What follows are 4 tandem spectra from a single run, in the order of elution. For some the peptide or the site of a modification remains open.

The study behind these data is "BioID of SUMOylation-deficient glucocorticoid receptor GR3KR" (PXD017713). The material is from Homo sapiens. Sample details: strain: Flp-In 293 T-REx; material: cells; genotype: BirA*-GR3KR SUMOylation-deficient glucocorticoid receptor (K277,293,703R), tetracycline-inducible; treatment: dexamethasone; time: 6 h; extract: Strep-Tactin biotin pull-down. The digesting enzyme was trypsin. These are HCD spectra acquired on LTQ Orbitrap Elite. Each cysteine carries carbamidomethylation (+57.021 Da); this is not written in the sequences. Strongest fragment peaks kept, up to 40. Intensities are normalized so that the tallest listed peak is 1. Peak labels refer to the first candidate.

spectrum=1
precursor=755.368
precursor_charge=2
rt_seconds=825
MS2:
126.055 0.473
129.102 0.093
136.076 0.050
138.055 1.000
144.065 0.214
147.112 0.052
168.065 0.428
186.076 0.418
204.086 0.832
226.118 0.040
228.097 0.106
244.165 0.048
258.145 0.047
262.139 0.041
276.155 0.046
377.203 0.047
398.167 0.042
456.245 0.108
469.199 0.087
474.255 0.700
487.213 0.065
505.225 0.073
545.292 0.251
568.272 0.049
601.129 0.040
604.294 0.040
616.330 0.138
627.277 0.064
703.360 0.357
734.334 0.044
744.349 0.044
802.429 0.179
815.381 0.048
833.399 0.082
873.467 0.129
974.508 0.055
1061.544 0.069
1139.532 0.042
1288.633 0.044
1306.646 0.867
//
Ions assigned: y1-H2O = 129.10, HexNAc fragment oxonium = 138.06, HexNAc fragment oxonium = 144.07, y1 = 147.11, HexNAc-2H2O oxonium = 168.07, HexNAc-H2O oxonium = 186.08, HexNAc oxonium = 204.09, b3-H2O = 228.10, y2-H2O = 258.15, y2 = 276.16, y3 = 377.20, y4-H2O = 456.25, y4 = 474.26, b6-H2O = 487.21, b6 = 505.23, y5 = 545.29, b7 = 604.29, y6 = 616.33, y7 = 703.36, b9-H2O = 744.35, y8 = 802.43, b10-H2O = 815.38, b10 = 833.40, y9 = 873.47, y10 = 974.51, y11 = 1061.54, Y0 = 1306.65
Sequence: SSASTAVSAAPTEK plus O-linked sugar of composition HexNAc1 (+203.079 Da), site not determined
Assignment confidence: 90%
Also possible: none

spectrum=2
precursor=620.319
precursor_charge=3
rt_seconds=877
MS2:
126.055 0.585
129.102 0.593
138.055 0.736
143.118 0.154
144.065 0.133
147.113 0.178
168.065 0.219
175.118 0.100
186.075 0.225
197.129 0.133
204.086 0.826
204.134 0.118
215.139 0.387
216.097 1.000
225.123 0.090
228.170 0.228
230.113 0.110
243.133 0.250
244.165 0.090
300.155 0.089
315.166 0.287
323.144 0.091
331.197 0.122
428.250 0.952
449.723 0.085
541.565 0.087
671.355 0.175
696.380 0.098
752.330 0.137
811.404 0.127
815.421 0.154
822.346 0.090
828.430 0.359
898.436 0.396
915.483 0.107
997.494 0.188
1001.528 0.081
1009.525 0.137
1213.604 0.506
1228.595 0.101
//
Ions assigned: y1-H2O = 129.10, HexNAc fragment oxonium = 138.06, HexNAc fragment oxonium = 144.07, y1 = 147.11, HexNAc-2H2O oxonium = 168.07, HexNAc-H2O oxonium = 186.08, HexNAc oxonium = 204.09, b2 = 216.10, VK internal = 228.17, b3 = 315.17, y3 = 331.20, y4 = 428.25, y13++ = 671.36, y8 = 815.42, Y0++ = 828.43, y10 = 1001.53, y12 = 1213.60
Sequence: SQVKPDSVTASQPPSK with O-linked sugar of composition HexNAc1 (+203.079 Da); the site is not settled
Assignment confidence: 90%
Also possible: none

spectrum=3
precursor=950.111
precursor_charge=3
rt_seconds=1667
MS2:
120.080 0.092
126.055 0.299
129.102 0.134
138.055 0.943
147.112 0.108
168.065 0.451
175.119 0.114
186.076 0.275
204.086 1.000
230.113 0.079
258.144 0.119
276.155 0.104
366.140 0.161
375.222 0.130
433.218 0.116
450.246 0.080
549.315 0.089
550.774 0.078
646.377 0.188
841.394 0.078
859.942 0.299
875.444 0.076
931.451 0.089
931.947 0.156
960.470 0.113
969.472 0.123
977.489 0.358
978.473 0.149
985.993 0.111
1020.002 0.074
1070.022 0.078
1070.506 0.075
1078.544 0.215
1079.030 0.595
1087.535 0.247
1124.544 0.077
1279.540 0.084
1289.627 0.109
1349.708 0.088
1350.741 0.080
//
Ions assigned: immonium F = 120.08, y1-H2O = 129.10, HexNAc fragment oxonium = 138.06, y1 = 147.11, HexNAc-2H2O oxonium = 168.07, HexNAc-H2O oxonium = 186.08, HexNAc oxonium = 204.09, QT internal = 230.11, y2-H2O = 258.14, y2 = 276.16, HexHexNAc oxonium = 366.14, y3 = 375.22, b4-NH3 = 433.22, b4 = 450.25, b5 = 549.32, y6 = 646.38, y8 = 875.44, Y0++ = 985.99, b10-H2O = 1078.54, Y1++ = 1087.54
Sequence: QAIHVGNQTFNDGTIVEK carrying about 876 Da of N-glycan of unsettled composition, taking the precursor as the M+1 isotope peak
Assignment confidence: 90%
Also possible: none

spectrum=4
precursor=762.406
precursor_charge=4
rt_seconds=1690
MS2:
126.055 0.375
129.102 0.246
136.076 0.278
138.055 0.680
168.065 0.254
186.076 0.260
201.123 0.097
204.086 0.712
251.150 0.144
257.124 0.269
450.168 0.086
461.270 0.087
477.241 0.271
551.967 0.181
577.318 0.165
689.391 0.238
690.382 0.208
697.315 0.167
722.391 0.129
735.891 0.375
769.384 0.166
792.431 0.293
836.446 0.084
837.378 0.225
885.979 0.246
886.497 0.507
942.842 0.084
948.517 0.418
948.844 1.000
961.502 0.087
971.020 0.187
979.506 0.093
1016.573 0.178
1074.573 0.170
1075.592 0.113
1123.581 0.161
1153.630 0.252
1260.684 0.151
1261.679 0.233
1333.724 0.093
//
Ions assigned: nothing assigned
Sequence: no peptide assigned